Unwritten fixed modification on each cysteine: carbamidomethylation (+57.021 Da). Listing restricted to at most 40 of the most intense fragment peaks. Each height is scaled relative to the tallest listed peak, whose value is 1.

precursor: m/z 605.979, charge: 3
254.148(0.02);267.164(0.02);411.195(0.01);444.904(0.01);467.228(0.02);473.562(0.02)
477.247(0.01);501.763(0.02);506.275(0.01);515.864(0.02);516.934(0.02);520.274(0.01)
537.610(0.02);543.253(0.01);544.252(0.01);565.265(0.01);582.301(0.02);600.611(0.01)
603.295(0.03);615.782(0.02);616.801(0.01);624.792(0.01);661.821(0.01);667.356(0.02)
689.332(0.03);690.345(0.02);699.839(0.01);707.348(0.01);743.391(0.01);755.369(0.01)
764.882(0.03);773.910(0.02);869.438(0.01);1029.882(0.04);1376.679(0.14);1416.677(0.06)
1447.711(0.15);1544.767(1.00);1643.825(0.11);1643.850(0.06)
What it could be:
- ATVPATASDAERQ(+0.98)VDRK, 0.75
- other, 0.25
Annotated peaks:
254.148(0.02) b3-18;267.164(0.02) n/a;411.195(0.01) n/a;444.904(0.01) n/a;467.228(0.02) n/a;473.562(0.02) n/a
477.247(0.01) n/a;501.763(0.02) y8(2+);506.275(0.01) n/a;515.864(0.02) n/a;516.934(0.02) n/a;520.274(0.01) n/a
537.610(0.02) n/a;543.253(0.01) n/a;544.252(0.01) n/a;565.265(0.01) n/a;582.301(0.02) n/a;600.611(0.01) n/a
603.295(0.03) n/a;615.782(0.02) n/a;616.801(0.01) n/a;624.792(0.01) n/a;661.821(0.01) n/a;667.356(0.02) n/a
689.332(0.03) n/a;690.345(0.02) n/a;699.839(0.01) b14(2+);707.348(0.01) n/a;743.391(0.01) n/a;755.369(0.01) n/a
764.882(0.03) n/a;773.910(0.02) n/a;869.438(0.01) n/a;1029.882(0.04) n/a;1376.679(0.14) y12;1416.677(0.06) n/a
1447.711(0.15) y13;1544.767(1.00) y14;1643.825(0.11) y15;1643.850(0.06) n/a

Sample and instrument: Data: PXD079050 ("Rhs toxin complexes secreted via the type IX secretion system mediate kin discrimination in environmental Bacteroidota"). This sample is of Chryseobacterium nematophagum origin. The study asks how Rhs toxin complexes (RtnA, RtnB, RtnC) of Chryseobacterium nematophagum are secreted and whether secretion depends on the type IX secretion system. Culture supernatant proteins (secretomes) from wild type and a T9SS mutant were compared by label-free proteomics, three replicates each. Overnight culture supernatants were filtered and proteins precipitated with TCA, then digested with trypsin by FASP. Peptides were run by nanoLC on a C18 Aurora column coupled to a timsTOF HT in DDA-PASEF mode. Sample conditions: material: culture supernatant (secreted proteins); genotype: wild type; time: overnight culture; extract: TCA precipitation. The enzyme used for digestion was trypsin. Acquired on timsTOF HT.